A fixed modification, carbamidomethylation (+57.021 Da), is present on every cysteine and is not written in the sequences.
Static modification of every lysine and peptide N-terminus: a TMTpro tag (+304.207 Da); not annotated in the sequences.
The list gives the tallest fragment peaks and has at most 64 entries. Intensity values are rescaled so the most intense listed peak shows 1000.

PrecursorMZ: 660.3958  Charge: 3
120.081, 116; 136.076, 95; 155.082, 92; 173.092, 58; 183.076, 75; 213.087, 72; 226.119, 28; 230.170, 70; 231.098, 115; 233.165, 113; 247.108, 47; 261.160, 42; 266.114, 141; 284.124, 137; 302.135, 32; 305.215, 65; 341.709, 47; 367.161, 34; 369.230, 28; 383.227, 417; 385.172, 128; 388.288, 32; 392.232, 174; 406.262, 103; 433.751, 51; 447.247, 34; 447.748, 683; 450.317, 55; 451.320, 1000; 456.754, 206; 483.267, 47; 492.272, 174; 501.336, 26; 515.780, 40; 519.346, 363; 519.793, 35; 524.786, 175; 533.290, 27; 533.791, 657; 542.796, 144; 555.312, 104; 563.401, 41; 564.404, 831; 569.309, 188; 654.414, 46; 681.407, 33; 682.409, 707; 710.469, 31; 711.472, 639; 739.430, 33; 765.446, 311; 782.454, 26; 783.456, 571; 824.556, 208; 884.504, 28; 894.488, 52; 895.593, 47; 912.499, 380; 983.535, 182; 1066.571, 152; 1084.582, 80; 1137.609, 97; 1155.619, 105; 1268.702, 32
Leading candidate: TLYTEATALFIK
Conf.: 0.99
Molecular formula: C81[13C]14H153N15[15N]4O25
Mass error: +1.0 ppm
Explained intensity: 63%
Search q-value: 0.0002
Protein match: Acyl-coenzyme A thioesterase THEM4 (Them4, Q3UUI3)
Location: 211-222
Observed mass: 1978.166 Da
Order taken from the database: none
Matched peaks:
y1: 451.320
y2: 564.404
b3: 682.409
y3: 711.472
b4: 783.456
b5: 912.499
b2: 519.346
b4-H2O: 765.446
y4: 824.556
b6: 983.535
b7-H2O: 1066.571
internal-TEA-H2O: 284.124
imm. F: 120.081
internal-TE: 231.098
internal-LF-CO: 233.165
b8: 1155.619
b1: 406.262
b8-H2O: 1137.609
imm. Y: 136.076
internal-AT-H2O: 155.082
b7: 1084.582
internal-TE-H2O: 213.087
intact tag: 305.215
internal-AT: 173.092
b5-H2O: 894.488
y5: 895.593
a3: 654.414
internal-LF: 261.160
internal-TEA: 302.135
b9: 1268.702
a5: 884.504
b2-H2O: 501.336

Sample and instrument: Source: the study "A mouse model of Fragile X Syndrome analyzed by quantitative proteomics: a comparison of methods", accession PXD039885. The biological material was derived from Mus musculus. Sample conditions: material: cerebellum; tmt mix: wild type and Fmr1 knockout. The peptides result from digestion with trypsin. Measured on Orbitrap Eclipse (HCD).